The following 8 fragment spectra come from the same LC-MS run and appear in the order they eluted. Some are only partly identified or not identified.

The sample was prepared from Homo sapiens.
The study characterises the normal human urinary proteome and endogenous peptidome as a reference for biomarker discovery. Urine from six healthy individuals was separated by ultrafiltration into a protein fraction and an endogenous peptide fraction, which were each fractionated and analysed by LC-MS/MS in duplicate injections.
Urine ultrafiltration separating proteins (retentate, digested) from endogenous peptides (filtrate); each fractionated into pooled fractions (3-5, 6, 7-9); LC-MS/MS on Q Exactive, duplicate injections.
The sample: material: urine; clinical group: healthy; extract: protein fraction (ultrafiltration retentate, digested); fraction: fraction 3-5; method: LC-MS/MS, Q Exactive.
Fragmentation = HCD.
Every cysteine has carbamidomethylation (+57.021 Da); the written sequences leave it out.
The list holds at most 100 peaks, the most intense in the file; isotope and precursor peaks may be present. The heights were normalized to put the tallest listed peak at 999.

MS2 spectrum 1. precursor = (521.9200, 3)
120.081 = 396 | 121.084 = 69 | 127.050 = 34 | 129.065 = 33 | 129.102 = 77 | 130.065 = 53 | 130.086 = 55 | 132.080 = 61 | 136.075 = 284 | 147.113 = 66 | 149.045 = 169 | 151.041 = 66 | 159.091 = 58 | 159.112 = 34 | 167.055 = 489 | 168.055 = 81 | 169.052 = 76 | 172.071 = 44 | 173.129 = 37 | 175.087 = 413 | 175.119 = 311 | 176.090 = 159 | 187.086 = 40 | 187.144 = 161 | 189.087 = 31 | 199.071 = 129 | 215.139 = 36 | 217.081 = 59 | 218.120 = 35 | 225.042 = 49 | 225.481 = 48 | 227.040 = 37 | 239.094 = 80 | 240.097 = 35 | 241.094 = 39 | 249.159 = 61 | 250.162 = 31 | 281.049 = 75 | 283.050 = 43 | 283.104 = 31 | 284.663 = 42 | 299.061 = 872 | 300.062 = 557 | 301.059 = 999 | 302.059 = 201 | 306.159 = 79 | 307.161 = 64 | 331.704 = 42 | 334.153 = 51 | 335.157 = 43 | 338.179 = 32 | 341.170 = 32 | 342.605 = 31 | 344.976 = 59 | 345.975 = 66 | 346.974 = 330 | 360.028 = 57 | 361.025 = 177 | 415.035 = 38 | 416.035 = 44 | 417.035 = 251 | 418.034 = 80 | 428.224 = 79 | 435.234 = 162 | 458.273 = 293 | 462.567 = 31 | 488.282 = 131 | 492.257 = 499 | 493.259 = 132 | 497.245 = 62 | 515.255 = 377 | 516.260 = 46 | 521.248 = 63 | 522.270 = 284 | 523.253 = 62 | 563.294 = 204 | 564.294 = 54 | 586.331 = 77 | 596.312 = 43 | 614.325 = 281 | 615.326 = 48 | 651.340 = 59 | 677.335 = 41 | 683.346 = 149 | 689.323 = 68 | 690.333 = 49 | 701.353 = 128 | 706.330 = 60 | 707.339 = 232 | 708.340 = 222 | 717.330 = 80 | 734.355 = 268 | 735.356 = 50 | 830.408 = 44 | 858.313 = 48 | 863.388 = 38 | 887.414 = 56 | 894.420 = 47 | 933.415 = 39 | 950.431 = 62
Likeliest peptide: [Carbamyl]-RIDSVSEGNAGPYR, probability 0.99
Molecular formula: C64H102N22O24 | Error: -3.6 ppm | Cleavages seen: 11 of 13 | Measured neutral mass: 1562.738 Da
Interpreted peaks:
m/z 136.075: imm. Y
m/z 175.119: y1
m/z 218.120: y3++
m/z 338.179: y2
m/z 428.224: b3
m/z 435.234: y3
m/z 492.257: y4
m/z 493.259: y4 M+1
m/z 497.245: b4-H2O
m/z 515.255: b4
m/z 516.260: b4 M+1
m/z 563.294: y5
m/z 564.294: y5 M+1
m/z 586.331: a5
m/z 596.312: b5-H2O
m/z 614.325: b5
m/z 615.326: b5 M+1
m/z 677.335: y6
m/z 683.346: b6-H2O
m/z 701.353: b6
m/z 717.330: y7-NH3
m/z 734.355: y7
m/z 735.356: y7 M+1
m/z 830.408: b7
m/z 863.388: y8
m/z 887.414: b8
m/z 933.415: y9-NH3
m/z 950.431: y9

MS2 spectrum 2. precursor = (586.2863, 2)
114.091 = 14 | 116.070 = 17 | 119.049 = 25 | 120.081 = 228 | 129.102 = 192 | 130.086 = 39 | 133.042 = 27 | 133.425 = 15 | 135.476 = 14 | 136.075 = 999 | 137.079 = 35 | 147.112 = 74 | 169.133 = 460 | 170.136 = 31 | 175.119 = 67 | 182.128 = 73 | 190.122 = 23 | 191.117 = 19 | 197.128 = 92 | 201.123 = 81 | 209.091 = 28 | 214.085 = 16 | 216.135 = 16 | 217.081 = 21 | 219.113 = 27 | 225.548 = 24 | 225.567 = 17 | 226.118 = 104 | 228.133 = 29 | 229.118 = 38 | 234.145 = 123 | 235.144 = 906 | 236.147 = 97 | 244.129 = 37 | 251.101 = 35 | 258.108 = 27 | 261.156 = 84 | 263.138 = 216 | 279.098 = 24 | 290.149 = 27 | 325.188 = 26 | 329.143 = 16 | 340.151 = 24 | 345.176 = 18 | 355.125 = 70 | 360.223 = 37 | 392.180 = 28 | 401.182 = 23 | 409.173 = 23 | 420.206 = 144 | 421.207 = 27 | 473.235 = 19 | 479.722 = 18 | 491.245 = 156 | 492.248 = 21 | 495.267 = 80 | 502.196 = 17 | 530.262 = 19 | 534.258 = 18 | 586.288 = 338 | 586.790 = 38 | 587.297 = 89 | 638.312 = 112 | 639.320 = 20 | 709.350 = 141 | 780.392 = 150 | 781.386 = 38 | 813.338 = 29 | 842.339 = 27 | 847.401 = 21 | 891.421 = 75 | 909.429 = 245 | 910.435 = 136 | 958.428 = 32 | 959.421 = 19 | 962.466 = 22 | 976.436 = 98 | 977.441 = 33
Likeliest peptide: YVEAAFAGESK, probability 0.99
Molecular formula: C53H78N12O18 | Error: +2.0 ppm | Cleavages seen: 8 of 10 | From protein: Neprilysin (MME, P08473) | Residues: 427-437 | Measured neutral mass: 1170.558 Da
Interpreted peaks:
m/z 120.081: imm. F
m/z 129.102: y1-H2O
m/z 130.086: y1-NH3
m/z 136.075: imm. Y
m/z 137.079: imm. Y M+1
m/z 147.112: y1
m/z 191.117: int. AF-CO
m/z 201.123: int. VE-CO
m/z 216.135: y2-H2O
m/z 217.081: int. ES
m/z 219.113: int. AF
m/z 229.118: int. VE
m/z 234.145: y2
m/z 235.144: a2
m/z 236.147: a2 M+1
m/z 258.108: int. AGE
m/z 263.138: b2
m/z 290.149: int. AAF
m/z 345.176: y3-H2O
m/z 392.180: b3
m/z 420.206: y4
m/z 421.207: y4 M+1
m/z 473.235: y5-H2O
m/z 491.245: y5
m/z 492.248: y5 M+1
m/z 534.258: b5
m/z 586.288: precursor++
m/z 586.790: precursor++ M+1
m/z 638.312: y6
m/z 639.320: y6 M+1
m/z 709.350: y7
m/z 780.392: y8
m/z 891.421: y9-H2O
m/z 909.429: y9
m/z 910.435: y9 M+1

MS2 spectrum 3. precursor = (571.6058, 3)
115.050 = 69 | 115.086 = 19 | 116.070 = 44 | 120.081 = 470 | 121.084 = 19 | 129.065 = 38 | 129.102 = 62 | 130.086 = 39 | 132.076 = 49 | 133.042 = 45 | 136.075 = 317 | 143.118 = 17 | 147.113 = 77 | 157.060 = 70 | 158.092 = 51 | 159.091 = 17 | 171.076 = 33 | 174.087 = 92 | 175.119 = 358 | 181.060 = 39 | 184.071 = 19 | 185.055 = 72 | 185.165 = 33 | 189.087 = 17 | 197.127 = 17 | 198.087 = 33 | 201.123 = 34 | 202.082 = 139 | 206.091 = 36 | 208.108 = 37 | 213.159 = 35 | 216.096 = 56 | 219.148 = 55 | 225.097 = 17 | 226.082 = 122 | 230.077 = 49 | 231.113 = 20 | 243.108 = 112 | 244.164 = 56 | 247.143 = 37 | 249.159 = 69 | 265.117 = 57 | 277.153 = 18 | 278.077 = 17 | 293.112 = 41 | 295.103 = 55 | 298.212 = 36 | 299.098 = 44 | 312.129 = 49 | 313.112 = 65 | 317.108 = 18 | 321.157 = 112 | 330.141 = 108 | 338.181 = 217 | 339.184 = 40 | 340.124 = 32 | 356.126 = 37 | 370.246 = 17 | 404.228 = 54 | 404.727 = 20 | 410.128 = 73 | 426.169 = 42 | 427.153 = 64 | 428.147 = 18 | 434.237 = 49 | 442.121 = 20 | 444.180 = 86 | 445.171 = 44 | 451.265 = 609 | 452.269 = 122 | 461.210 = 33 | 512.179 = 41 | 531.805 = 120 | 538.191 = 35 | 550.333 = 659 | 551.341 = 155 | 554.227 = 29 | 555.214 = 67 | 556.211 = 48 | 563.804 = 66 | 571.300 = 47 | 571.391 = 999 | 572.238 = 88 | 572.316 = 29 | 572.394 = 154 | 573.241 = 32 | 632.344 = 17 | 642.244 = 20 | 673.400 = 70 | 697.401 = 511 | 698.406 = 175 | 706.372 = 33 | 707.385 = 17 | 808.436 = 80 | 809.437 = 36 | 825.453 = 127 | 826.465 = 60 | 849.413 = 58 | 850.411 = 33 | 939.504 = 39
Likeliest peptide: NSQNQSN[Deamidated]NQFVLYR, probability 0.80 / NSQNQ[Deamidated]SNNQFVLYR, probability 0.10 / NSQNQSNN[Deamidated]QFVLYR, probability 0.05
Localization is not certain.
From protein: Kininogen-1 (KNG1, P01042) | Residues: 45-58 | Measured neutral mass: 1711.796 Da
Interpreted peaks (best match):
m/z 120.081: imm. F
m/z 121.084: imm. F M+1
m/z 136.075: imm. Y
m/z 158.092: y1-NH3
m/z 174.087: a2
m/z 175.119: y1
m/z 184.071: b2-H2O
m/z 185.055: b2-NH3
m/z 185.165: int. VL-CO
m/z 198.087: int. SQ-H2O
m/z 202.082: b2
m/z 213.159: int. VL
m/z 216.096: int. SQ
m/z 219.148: int. FV-CO
m/z 230.077: int. N[Deamidated]N
m/z 243.108: int. QN
m/z 247.143: int. FV
m/z 249.159: int. LY-CO
m/z 277.153: int. LY
m/z 299.098: int. SN[Deamidated]N-H2O
m/z 312.129: b3-H2O
m/z 313.112: b3-NH3
m/z 317.108: int. SN[Deamidated]N
m/z 321.157: y2-NH3
m/z 330.141: b3
m/z 338.181: y2
m/z 339.184: y2 M+1
m/z 426.169: b4-H2O
m/z 427.153: b4-NH3
m/z 434.237: y3-NH3
m/z 444.180: b4
m/z 451.265: y3
m/z 452.269: y3 M+1
m/z 550.333: y4
m/z 551.341: y4 M+1
m/z 554.227: b5-H2O
m/z 555.214: b5-NH3
m/z 642.244: b6-NH3
m/z 697.401: y5
m/z 698.406: y5 M+1
m/z 808.436: y6-NH3
m/z 809.437: y6-NH3 M+1
m/z 825.453: y6
m/z 939.504: y7

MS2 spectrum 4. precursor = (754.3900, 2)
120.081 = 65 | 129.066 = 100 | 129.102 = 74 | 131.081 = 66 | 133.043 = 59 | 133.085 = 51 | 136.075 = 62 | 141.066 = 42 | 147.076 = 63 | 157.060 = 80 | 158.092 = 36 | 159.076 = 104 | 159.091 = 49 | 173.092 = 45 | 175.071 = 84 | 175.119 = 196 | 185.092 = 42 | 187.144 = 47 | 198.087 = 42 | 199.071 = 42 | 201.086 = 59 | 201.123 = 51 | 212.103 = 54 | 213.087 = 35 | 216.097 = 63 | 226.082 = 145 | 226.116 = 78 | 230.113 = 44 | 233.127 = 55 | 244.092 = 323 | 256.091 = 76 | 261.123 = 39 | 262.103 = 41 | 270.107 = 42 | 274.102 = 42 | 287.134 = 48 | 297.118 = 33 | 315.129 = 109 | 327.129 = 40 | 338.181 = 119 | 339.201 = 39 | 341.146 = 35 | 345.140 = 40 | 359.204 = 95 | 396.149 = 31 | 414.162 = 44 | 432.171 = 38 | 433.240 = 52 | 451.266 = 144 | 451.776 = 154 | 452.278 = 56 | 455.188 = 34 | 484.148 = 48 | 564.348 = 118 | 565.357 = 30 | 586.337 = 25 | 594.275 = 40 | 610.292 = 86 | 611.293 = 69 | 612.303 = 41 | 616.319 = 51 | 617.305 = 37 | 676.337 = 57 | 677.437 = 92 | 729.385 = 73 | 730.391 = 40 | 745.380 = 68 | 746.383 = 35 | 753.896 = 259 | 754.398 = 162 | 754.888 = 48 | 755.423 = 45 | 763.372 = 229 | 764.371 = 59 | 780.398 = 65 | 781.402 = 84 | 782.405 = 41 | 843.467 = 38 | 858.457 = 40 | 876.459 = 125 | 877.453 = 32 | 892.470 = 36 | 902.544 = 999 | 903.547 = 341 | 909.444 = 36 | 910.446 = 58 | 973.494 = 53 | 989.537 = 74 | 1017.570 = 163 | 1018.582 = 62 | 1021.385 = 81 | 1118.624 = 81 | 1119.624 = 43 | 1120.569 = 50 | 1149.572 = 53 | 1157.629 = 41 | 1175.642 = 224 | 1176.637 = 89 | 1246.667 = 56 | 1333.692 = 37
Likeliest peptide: SSSAGTDPQLLLYR, probability 0.99
Molecular formula: C65H106N18O23 | Error: -1.6 ppm | Cleavages seen: 11 of 13 | From protein: Chondroitin sulfate proteoglycan 4 (CSPG4, Q6UVK1) | Residues: 1608-1621 | Measured neutral mass: 1506.765 Da
Interpreted peaks:
m/z 129.066: int. AG
m/z 131.081: int. SA-CO
m/z 136.075: imm. Y
m/z 141.066: int. SA-H2O
m/z 147.076: a2
m/z 157.060: b2-H2O
m/z 158.092: y1-NH3
m/z 159.076: int. SA
m/z 175.071: b2
m/z 175.119: y1
m/z 185.092: int. DP-CO
m/z 198.087: int. SAG-H2O
m/z 212.103: int. AGT-H2O
m/z 213.087: int. DP
m/z 216.097: int. SAG
m/z 226.116: int. PQ
m/z 230.113: int. AGT
m/z 244.092: b3-H2O
m/z 256.091: int. GTD-H2O
m/z 262.103: b3
m/z 274.102: int. GTD
m/z 315.129: b4-H2O
m/z 338.181: y2
m/z 339.201: int. PQL
m/z 341.146: int. DPQ
m/z 345.140: int. AGTD
m/z 451.266: y3
m/z 451.776: y7++
m/z 452.278: y7++ M+1
m/z 564.348: y4
m/z 565.357: y4 M+1
m/z 677.437: y5
m/z 745.380: precursor-H2O++
m/z 902.544: y7
m/z 903.547: y7 M+1
m/z 1017.570: y8
m/z 1118.624: y9
m/z 1119.624: y9 M+1
m/z 1157.629: y10-H2O
m/z 1175.642: y10
m/z 1176.637: y10 M+1
m/z 1246.667: y11

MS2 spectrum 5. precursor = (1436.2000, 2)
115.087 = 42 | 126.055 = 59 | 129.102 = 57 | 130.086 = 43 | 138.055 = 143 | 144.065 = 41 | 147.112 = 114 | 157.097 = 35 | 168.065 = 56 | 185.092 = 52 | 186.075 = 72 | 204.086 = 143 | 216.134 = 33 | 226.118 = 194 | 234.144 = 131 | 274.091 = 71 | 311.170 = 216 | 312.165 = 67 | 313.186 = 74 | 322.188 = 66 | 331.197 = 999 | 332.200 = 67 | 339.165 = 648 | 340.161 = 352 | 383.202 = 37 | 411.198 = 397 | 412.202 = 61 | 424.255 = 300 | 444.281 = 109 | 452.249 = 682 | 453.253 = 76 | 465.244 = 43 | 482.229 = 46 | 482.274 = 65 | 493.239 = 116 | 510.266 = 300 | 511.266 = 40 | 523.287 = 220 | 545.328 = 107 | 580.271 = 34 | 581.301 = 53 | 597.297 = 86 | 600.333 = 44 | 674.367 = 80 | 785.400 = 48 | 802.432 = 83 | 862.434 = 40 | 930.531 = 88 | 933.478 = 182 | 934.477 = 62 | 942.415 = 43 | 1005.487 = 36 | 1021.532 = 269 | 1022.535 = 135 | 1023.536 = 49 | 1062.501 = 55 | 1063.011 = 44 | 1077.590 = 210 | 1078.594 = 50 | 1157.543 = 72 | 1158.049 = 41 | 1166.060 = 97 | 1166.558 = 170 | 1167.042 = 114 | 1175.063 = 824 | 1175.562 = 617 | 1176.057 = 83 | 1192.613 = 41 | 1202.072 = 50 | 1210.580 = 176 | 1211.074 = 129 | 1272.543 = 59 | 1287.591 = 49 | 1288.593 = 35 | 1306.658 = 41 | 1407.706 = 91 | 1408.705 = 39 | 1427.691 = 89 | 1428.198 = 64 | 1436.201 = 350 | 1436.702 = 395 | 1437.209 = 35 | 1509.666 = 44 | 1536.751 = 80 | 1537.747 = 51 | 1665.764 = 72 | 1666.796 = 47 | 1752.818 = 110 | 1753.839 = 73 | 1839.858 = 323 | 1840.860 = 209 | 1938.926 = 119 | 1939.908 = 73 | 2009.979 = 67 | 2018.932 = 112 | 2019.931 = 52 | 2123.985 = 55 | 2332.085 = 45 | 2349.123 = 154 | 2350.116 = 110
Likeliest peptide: [Gln->pyro-Glu]-QNLLAPQNAVSSEETNDFKQETLPSK, probability 0.99
Molecular formula: C123H195N33O46 | Error: -2.8 ppm | Cleavages seen: 21 of 25 | From protein: Osteopontin (SPP1, P10451) | Residues: 52-77 | Measured neutral mass: 2870.385 Da
Interpreted peaks:
m/z 129.102: y1-H2O
m/z 130.086: y1-NH3
m/z 147.112: y1
m/z 157.097: int. PS-CO
m/z 185.092: int. PS
m/z 216.134: y2-H2O
m/z 226.118: int. PQ
m/z 234.144: y2
m/z 311.170: a3
m/z 313.186: y3-H2O
m/z 331.197: y3
m/z 332.200: y3 M+1
m/z 339.165: b3
m/z 340.161: int. PQN
m/z 411.198: int. APQN
m/z 412.202: int. APQN M+1
m/z 424.255: a4
m/z 444.281: y4
m/z 452.249: b4
m/z 453.253: b4 M+1
m/z 510.266: int. PQNAV
m/z 511.266: int. PQNAV M+1
m/z 523.287: b5
m/z 545.328: y5
m/z 597.297: int. PQNAVS
m/z 674.367: y6
m/z 785.400: y7-NH3
m/z 802.432: y7
m/z 862.434: b8
m/z 930.531: y8
m/z 933.478: b9
m/z 934.477: b9 M+1
m/z 1005.487: y18++
m/z 1062.501: y19++
m/z 1063.011: y19++ M+1
m/z 1077.590: y9
m/z 1078.594: y9 M+1
m/z 1166.060: y21-H2O++
m/z 1166.558: y21-NH3++
m/z 1175.063: y21++
m/z 1175.562: y21++ M+1
m/z 1176.057: y21++ M+2
m/z 1192.613: y10
m/z 1202.072: y22-NH3++
m/z 1210.580: y22++
m/z 1211.074: y22++ M+1
m/z 1306.658: y11
m/z 1407.706: y12
m/z 1408.705: y12 M+1
m/z 1427.691: precursor-NH3++
m/z 1428.198: precursor-NH3++ M+1
m/z 1436.201: precursor++
m/z 1436.702: precursor++ M+1
m/z 1437.209: precursor++ M+2
m/z 1536.751: y13
m/z 1537.747: y13 M+1
m/z 1752.818: y15
m/z 1839.858: y16
m/z 1840.860: y16 M+1
m/z 1938.926: y17
m/z 2009.979: y18
m/z 2123.985: y19
m/z 2332.085: y21-NH3
m/z 2349.123: y21
m/z 2350.116: y21 M+1

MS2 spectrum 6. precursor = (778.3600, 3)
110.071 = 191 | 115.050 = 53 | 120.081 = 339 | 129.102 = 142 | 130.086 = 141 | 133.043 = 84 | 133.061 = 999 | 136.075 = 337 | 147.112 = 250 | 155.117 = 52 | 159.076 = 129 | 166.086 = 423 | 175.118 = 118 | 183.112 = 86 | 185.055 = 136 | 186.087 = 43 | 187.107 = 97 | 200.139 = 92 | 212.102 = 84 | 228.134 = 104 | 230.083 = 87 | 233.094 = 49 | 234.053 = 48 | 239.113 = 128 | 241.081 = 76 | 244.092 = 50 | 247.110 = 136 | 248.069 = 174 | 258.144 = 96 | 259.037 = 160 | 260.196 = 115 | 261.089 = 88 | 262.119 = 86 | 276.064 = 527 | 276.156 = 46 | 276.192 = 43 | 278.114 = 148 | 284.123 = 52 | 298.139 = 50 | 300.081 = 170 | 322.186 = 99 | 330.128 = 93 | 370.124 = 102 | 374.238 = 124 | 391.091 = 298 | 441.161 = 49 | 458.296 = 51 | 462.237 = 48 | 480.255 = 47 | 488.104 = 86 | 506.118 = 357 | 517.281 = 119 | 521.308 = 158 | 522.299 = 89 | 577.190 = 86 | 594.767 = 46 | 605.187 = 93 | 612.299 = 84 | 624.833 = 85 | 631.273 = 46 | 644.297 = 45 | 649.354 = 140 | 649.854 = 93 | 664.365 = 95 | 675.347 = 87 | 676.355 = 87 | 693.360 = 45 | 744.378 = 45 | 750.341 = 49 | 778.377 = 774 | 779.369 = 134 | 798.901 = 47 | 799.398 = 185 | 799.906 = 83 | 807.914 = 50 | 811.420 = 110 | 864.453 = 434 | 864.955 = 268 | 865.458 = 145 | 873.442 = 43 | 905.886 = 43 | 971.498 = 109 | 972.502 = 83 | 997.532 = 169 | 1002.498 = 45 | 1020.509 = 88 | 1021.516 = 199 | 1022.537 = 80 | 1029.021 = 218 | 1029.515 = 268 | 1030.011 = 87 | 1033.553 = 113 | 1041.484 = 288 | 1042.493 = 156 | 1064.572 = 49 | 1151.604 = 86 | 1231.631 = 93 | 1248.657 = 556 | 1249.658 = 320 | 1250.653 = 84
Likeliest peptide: DCDDVLQTHPSGTQSGIFNIK as its M+1 isotope, probability 0.90
Molecular formula: C98H154N28O36S | Cleavages seen: 13 of 20 | From protein: Fibrinogen alpha chain (FGA, P02671) | Residues: 631-651 | Measured neutral mass: 2332.058 Da (M+1 peak)
Interpreted peaks:
m/z 110.071: imm. H
m/z 120.081: imm. F
m/z 129.102: y1-H2O
m/z 130.086: y1-NH3
m/z 133.043: imm. C(cam)
m/z 147.112: y1
m/z 248.069: a2
m/z 258.144: int. SGI
m/z 260.196: y2
m/z 276.064: b2
m/z 330.128: int. DDV
m/z 374.238: y3
m/z 391.091: b3
m/z 480.255: int. LQTH
m/z 488.104: b4-H2O
m/z 506.118: b4
m/z 521.308: y4
m/z 577.190: a5
m/z 605.187: b5
m/z 624.833: y12++
m/z 693.360: y13++
m/z 798.901: y15-H2O++
m/z 799.398: y15-NH3++
m/z 799.906: y15-NH3++ M+1
m/z 807.914: y15++
m/z 864.453: y16++
m/z 864.955: y16++ M+1
m/z 865.458: y16++ M+2
m/z 971.498: y18++
m/z 1020.509: y19-NH3++
m/z 1029.021: y19++
m/z 1029.515: y19++ M+1
m/z 1030.011: y19++ M+2
m/z 1064.572: y10
m/z 1151.604: y11
m/z 1231.631: y12-NH3
m/z 1248.657: y12
m/z 1249.658: y12 M+1
m/z 1250.653: y12 M+2

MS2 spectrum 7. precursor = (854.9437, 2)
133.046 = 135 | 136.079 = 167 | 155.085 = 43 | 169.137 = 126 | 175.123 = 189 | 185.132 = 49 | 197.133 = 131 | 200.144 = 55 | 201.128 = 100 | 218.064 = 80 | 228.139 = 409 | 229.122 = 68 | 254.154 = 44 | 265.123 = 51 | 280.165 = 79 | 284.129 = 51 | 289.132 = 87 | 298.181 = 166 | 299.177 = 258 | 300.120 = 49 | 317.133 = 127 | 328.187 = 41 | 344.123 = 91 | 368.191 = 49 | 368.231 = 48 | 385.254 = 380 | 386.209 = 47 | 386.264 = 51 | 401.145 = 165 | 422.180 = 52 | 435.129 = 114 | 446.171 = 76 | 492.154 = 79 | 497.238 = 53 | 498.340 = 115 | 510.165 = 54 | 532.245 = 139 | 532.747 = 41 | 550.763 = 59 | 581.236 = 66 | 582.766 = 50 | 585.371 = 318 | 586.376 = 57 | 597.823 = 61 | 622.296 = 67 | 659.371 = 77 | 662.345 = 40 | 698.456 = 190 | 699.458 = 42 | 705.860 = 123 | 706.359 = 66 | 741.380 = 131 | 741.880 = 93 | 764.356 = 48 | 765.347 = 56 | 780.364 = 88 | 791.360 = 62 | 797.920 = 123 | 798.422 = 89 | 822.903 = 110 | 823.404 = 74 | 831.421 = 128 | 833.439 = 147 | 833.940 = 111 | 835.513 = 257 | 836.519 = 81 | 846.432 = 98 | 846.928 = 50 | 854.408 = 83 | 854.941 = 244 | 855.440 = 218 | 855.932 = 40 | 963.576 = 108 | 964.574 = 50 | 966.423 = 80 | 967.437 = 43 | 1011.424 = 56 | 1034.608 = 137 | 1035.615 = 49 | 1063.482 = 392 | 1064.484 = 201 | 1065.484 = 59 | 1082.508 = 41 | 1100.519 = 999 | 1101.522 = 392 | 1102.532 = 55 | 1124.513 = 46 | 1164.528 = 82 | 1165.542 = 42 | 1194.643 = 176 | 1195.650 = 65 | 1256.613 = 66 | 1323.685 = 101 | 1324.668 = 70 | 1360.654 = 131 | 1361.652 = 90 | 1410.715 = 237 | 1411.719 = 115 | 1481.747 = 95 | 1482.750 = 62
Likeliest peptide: [Carbamyl]-ALASECAQHLSLPLR, probability 0.99
Molecular formula: C72H121N23O23S | Error: +0.1 ppm | Cleavages seen: 12 of 14 | From protein: Peptidoglycan recognition protein 1 (PGLYRP1, O75594) | Residues: 41-55 | Measured neutral mass: 1707.873 Da
Interpreted peaks:
m/z 368.191: b4-H2O
m/z 368.231: y3-NH3
m/z 385.254: y3
m/z 497.238: b5-H2O
m/z 498.340: y4
m/z 585.371: y5
m/z 586.376: y5 M+1
m/z 597.823: y10++
m/z 662.345: y11++
m/z 698.456: y6
m/z 699.458: y6 M+1
m/z 705.860: y12++
m/z 706.359: y12++ M+1
m/z 741.380: y13++
m/z 741.880: y13++ M+1
m/z 797.920: y14++
m/z 798.422: y14++ M+1
m/z 835.513: y7
m/z 836.519: y7 M+1
m/z 846.432: precursor-NH3++
m/z 846.928: precursor-NH3++ M+1
m/z 854.941: precursor++
m/z 855.440: precursor++ M+1
m/z 963.576: y8
m/z 964.574: y8 M+1
m/z 1011.424: b9
m/z 1034.608: y9
m/z 1035.615: y9 M+1
m/z 1124.513: b10
m/z 1194.643: y10
m/z 1195.650: y10 M+1
m/z 1323.685: y11
m/z 1410.715: y12
m/z 1411.719: y12 M+1
m/z 1481.747: y13
m/z 1482.750: y13 M+1

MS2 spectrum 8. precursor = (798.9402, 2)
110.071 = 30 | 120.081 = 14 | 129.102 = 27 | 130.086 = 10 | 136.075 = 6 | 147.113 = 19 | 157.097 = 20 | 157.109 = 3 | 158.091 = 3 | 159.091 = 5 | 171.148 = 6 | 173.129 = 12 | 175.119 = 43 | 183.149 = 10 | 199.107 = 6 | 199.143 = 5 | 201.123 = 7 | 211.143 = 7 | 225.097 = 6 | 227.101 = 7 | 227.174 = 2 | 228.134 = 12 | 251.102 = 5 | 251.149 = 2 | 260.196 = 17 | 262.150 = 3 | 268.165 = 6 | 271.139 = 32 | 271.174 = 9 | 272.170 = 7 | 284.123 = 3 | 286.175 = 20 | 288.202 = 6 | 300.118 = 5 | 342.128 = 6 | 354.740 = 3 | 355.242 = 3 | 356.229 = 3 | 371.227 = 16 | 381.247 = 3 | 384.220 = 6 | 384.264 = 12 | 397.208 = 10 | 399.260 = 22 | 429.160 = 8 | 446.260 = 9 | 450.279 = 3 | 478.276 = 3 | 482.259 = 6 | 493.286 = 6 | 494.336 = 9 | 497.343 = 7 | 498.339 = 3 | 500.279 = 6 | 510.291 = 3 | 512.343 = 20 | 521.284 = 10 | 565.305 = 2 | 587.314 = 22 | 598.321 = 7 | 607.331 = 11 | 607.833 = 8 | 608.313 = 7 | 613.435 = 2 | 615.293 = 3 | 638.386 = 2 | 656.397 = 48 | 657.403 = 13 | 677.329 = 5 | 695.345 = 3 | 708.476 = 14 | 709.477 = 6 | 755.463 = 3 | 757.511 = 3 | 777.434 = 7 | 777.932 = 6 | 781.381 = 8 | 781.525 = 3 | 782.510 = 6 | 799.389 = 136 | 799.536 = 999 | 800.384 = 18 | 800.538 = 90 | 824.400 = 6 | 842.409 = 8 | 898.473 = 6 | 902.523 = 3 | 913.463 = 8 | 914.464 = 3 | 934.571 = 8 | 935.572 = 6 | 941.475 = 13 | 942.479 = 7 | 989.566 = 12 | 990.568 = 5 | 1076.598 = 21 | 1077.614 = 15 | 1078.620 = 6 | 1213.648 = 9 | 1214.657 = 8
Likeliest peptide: [Carbamyl]-INLHSSFVPLGELK, probability 0.99
Molecular formula: C73H117N19O21 | Error: -0.8 ppm | Cleavages seen: 11 of 13 | From protein: Pro-epidermal growth factor (EGF, P01133) | Residues: 283-296 | Measured neutral mass: 1595.866 Da
Interpreted peaks:
m/z 110.071: imm. H
m/z 120.081: imm. F
m/z 129.102: a1
m/z 130.086: y1-NH3
m/z 147.113: y1
m/z 157.097: b1
m/z 183.149: int. PL-CO
m/z 211.143: int. PL
m/z 225.097: int. HS
m/z 228.134: int. NL
m/z 251.149: int. LH
m/z 260.196: y2
m/z 268.165: int. PLG
m/z 271.139: b2
m/z 356.229: a3
m/z 371.227: y3-H2O
m/z 384.220: b3
m/z 397.208: int. PLGE
m/z 446.260: y4
m/z 493.286: a4
m/z 510.291: int. PLGEL
m/z 521.284: b4
m/z 598.321: y11-H2O++
m/z 607.331: y11++
m/z 607.833: y11++ M+1
m/z 608.313: b5
m/z 638.386: y6-H2O
m/z 656.397: y6
m/z 657.403: y6 M+1
m/z 677.329: b6-H2O
m/z 695.345: b6
m/z 755.463: y7
m/z 824.400: b7-H2O
m/z 842.409: b7
m/z 902.523: y8
m/z 941.475: b8
m/z 942.479: b8 M+1
m/z 989.566: y9
m/z 990.568: y9 M+1
m/z 1076.598: y10
m/z 1213.648: y11
m/z 1214.657: y11 M+1